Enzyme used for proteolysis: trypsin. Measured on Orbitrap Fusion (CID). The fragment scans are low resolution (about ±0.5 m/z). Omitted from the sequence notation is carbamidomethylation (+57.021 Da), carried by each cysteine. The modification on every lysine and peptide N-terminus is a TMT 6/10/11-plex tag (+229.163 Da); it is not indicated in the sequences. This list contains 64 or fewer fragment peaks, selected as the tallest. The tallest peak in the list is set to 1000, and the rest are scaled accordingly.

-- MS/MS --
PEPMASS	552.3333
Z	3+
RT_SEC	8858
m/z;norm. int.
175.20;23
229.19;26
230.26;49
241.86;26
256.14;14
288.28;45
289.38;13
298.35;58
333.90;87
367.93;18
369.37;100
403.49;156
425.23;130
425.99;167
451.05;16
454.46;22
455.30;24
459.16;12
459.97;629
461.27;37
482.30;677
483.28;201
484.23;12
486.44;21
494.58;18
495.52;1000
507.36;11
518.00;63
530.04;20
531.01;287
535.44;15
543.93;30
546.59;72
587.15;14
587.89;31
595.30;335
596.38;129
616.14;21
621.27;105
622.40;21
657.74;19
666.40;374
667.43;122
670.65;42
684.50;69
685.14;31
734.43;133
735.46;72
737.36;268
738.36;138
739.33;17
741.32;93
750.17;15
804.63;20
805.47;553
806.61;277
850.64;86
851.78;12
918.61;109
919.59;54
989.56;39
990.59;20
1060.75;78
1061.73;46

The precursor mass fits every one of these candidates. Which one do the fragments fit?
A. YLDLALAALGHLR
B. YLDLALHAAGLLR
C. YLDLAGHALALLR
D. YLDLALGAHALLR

A, which is YLDLALAALGHLR. Tally of matched b and y ions: 23 for A, 15 for B, 12 for C and 14 for D.

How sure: 99%
Peak identities:
175.20 → y1
241.86 → y4++
288.28 → y2
298.35 → y5++
333.90 → y6++
369.37 → y7++
403.49 → b5++
425.23 → y3
425.99 → y8++
459.97 → b6++
461.27 → y9++
482.30 → y4
483.28 → y4 isotope
486.44 → b7-H2O++
495.52 → b7++
518.00 → y10++
531.01 → b8++
546.59 → precursor-H2O+++
595.30 → y5
596.38 → y5 isotope
616.14 → b10++
621.27 → b3
622.40 → b3 isotope
666.40 → y6
667.43 → y6 isotope
684.50 → b11++
734.43 → b4
735.46 → b4 isotope
737.36 → y7
738.36 → y7 isotope
741.32 → b12++
805.47 → b5
806.61 → b5 isotope
850.64 → y8
851.78 → y8 isotope
918.61 → b6
919.59 → b6 isotope
989.56 → b7
990.59 → b7 isotope
1060.75 → b8
1061.73 → b8 isotope